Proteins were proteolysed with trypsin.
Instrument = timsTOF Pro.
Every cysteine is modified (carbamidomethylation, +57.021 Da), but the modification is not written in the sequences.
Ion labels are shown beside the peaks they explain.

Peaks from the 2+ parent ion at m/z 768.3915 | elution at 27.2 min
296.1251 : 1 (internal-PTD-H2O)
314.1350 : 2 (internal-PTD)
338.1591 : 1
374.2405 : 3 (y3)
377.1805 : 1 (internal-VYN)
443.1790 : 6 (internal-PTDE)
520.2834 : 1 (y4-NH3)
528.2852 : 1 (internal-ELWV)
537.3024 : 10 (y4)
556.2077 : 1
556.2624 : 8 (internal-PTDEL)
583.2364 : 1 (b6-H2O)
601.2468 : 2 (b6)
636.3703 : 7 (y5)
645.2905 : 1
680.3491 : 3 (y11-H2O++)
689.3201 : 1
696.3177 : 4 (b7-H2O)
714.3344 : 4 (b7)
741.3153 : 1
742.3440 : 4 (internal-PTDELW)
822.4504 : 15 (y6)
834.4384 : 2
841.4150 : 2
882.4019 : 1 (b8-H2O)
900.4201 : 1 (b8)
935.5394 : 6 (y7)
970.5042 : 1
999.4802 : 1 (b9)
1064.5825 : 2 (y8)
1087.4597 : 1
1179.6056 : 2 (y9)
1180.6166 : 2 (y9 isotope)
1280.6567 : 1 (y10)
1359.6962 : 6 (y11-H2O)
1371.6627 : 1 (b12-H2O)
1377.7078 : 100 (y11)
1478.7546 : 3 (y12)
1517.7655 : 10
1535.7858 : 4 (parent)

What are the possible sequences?
GTPTDELWVYNIK
P(correct): 99%

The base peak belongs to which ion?
The annotation at m/z 1377.7078 is y11, which stands for the last 11 residues (PTDELWVYNIK), charge 1+.

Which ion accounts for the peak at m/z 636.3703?
That peak, m/z 636.3703, is y5: the last 5 residues (VYNIK), charge 1+.